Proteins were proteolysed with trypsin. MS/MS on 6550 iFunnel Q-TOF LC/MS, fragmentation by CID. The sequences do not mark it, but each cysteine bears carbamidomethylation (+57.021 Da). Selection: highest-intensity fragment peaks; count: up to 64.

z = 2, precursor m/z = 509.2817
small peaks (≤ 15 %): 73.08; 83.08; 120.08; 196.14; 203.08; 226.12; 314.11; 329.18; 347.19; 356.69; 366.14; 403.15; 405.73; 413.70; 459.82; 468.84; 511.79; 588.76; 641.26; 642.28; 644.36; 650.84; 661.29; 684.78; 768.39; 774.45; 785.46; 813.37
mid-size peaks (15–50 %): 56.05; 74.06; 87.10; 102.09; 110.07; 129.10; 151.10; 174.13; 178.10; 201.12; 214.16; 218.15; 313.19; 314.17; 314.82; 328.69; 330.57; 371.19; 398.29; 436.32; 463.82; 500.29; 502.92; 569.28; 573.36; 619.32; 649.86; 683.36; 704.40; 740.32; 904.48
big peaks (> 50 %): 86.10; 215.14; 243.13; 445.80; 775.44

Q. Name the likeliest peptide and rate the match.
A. LEAMLLEAK
Reliability: probable

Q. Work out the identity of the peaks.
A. {"218.15": "y2 +AK", "347.19": "y3 +E", "573.36": "y5 +LL", "704.40": "y6 +M", "775.44": "y7 +A", "904.48": "y8 +E", "243.13": "b2 +LE", "314.17": "b3 +A", "201.12": "y2-NH3", "329.18": "y3-H2O", "215.14": "a2", "86.10": "immonium L/I"}